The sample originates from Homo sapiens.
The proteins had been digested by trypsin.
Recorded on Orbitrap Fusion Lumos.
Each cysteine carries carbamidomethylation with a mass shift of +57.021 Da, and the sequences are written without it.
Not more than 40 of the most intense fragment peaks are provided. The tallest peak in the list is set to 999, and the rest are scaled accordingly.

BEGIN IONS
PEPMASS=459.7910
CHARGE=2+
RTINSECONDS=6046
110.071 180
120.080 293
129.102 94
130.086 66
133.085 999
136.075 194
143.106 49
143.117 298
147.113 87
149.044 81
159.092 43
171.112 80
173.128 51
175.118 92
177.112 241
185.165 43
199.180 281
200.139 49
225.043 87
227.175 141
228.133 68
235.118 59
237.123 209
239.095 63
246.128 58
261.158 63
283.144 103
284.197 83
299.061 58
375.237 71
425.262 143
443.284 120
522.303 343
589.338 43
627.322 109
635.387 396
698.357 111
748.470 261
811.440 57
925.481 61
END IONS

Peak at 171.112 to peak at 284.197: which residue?
The two peaks differ by 113.085; this matches leucine or isoleucine (L/I), residue mass 113.084.

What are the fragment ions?
y1 +R (175.118), y3 +IS (375.237), y4 +F (522.303), y5 +L (635.387), y6 +I (748.470), b2 +GI (171.112), b3 +I (284.197), a2 (143.117), F immonium (120.080)

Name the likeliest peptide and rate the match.
GIILFISR
Confidence: firm, 99%

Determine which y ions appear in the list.
y1, y3, y4, y5 and y6.

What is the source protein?
Small ribosomal subunit protein uS2m (MRPS2, Q9Y399), residues 140 to 147.